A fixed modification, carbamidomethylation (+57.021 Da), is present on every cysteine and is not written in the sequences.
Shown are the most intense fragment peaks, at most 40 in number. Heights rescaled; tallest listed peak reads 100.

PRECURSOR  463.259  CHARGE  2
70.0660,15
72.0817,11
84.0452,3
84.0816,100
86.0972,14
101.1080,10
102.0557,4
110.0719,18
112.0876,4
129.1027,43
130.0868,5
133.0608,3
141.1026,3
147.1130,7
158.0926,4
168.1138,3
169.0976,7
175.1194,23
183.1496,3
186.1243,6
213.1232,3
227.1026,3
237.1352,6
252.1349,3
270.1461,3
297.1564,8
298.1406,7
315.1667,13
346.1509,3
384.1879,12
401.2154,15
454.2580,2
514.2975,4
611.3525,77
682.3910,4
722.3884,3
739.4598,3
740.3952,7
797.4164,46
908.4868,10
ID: KGEPLPER
Estimated confidence: near certain, 99%
Chemical formula: C40H68N12O13
Calculated mass: 924.5029 Da
Bond coverage: 6 of 7
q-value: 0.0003
Source protein: DUF5129 domain-containing protein (SRIMR7_04930, A0ABY3YVE8)
Taxon: Streptomyces rimosus
Ion assignments: K-NH3 immonium 84.0816, y5 611.3525, y7 797.4164, y1 175.1194, y3 401.2154, P immonium 70.0660, L/I immonium 86.0972, b3 315.1667, y3-NH3 384.1879, a1 101.1080, b3-H2O 297.1564, b3-NH3 298.1406, y6 740.3952, b2-NH3 169.0976, b2 186.1243, y4 514.2975, y1-NH3 158.0926, E immonium 102.0557, R-NH3 immonium 112.0876, b2-H2O 168.1138, E-H2O immonium 84.0452, internal EP 227.1026, y6-H2O 722.3884, precursor-H2O^2 454.2580

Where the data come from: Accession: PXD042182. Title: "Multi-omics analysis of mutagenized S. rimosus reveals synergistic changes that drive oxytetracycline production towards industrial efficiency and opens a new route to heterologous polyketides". The specimen is from Streptomyces rimosus subsp. rimosus. Conditions of this sample: material: cells. The digestion used trypsin. Instrument of acquisition: Q Exactive HF. Fragment peaks have been charge-reduced to 1+ wherever their charge could be determined.